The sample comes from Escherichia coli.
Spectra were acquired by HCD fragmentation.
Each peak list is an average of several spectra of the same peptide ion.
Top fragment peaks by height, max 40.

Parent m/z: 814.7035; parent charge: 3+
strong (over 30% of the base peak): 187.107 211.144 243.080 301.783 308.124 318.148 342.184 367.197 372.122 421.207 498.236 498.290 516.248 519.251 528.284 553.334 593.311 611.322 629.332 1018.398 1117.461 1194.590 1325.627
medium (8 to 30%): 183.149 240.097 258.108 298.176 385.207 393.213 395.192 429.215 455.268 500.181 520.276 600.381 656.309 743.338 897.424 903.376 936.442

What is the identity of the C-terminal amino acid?
Lysine (K).

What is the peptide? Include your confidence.
E[Glu->pyro-Glu]MEQAGLRPSLMVDC[Carbamidomethyl]SHGNSNK - 99%

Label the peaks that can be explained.
b2: 243.080
internal-PSL: 298.176
b3: 372.122
internal-PSLM: 429.215
b4: 500.181
y5: 519.251
internal-PSLMV: 528.284
y6: 656.309
y7: 743.338
b8: 897.424
y8: 903.376
y17^2: 936.442
y9: 1018.398
y10: 1117.461
b11: 1194.590
b12: 1325.627